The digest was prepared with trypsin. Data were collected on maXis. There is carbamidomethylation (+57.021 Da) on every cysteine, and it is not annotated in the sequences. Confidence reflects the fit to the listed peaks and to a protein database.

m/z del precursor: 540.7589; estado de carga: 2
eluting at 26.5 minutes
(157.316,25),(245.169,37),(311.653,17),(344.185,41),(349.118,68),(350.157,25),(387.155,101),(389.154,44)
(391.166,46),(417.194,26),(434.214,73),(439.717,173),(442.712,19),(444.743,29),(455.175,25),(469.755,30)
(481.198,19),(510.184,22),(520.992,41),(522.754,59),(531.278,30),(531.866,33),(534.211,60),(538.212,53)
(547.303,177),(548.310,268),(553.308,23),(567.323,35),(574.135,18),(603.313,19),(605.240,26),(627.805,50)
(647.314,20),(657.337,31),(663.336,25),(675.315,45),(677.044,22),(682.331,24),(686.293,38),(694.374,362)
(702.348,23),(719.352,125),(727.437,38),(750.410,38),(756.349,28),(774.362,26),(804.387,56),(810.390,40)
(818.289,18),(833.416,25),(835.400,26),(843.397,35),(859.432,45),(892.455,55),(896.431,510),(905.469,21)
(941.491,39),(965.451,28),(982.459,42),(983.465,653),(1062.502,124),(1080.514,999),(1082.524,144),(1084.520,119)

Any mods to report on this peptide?
No, none.

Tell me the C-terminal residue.
That is arginine (R).

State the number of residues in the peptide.
Residue count: 9.

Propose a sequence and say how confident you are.
PSSDFLCVR
ID confidence: very strong, 98%

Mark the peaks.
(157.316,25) [?],(245.169,37) [?],(311.653,17) [?],(344.185,41) [?],(349.118,68) [?],(350.157,25) [?],(387.155,101) [b4],(389.154,44) [?]
(391.166,46) [?],(417.194,26) [y3-NH3],(434.214,73) [y3],(439.717,173) [y7-H2O++],(442.712,19) [?],(444.743,29) [?],(455.175,25) [?],(469.755,30) [?]
(481.198,19) [?],(510.184,22) [?],(520.992,41) [?],(522.754,59) [?],(531.278,30) [?],(531.866,33) [?],(534.211,60) [b5],(538.212,53) [?]
(547.303,177) [y4],(548.310,268) [?],(553.308,23) [?],(567.323,35) [?],(574.135,18) [?],(603.313,19) [?],(605.240,26) [?],(627.805,50) [?]
(647.314,20) [b6],(657.337,31) [?],(663.336,25) [?],(675.315,45) [?],(677.044,22) [?],(682.331,24) [?],(686.293,38) [?],(694.374,362) [y5]
(702.348,23) [?],(719.352,125) [?],(727.437,38) [?],(750.410,38) [?],(756.349,28) [?],(774.362,26) [?],(804.387,56) [?],(810.390,40) [?]
(818.289,18) [?],(833.416,25) [?],(835.400,26) [?],(843.397,35) [?],(859.432,45) [?],(892.455,55) [?],(896.431,510) [y7],(905.469,21) [?]
(941.491,39) [?],(965.451,28) [y8-H2O],(982.459,42) [?],(983.465,653) [y8],(1062.502,124) [?],(1080.514,999) [p],(1082.524,144) [?],(1084.520,119) [?]

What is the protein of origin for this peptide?
Complement C5 (C5, P01031), residues 1468 to 1476.

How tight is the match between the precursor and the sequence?
Calc. m/z 540.7608, error -3.5 ppm.

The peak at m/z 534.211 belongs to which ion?
The ion b5 gives the peak at m/z 534.211; it corresponds to the first 5 residues (PSSDF), charge 1+.